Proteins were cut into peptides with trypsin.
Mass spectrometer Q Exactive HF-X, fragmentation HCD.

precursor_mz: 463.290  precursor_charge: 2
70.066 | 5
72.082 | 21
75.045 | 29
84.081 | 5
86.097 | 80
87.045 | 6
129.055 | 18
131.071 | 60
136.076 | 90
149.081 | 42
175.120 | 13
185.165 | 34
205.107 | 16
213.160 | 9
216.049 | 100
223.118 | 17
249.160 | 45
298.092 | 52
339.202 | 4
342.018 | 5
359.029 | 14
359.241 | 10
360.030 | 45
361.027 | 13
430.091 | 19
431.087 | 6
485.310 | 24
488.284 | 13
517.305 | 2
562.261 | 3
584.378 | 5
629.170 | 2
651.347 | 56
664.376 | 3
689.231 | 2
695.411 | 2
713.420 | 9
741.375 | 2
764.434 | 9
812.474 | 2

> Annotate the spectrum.
485.310,y4
584.378,y5 +V
713.420,y6 +E
213.160,b2 +IV
695.411,y6-18
185.165,a2
339.202,internal PQI
70.066,immonium P
72.082,immonium V
84.081,immonium K-17
86.097,immonium L/I

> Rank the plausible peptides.
IVEVPQIK - 0.98

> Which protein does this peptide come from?
Inner membrane complex protein 1e, putative (PF3D7_0304100, O97229), residues 157 to 164; number of other genes with the same peptide: 2.

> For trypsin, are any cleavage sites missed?
No site was missed.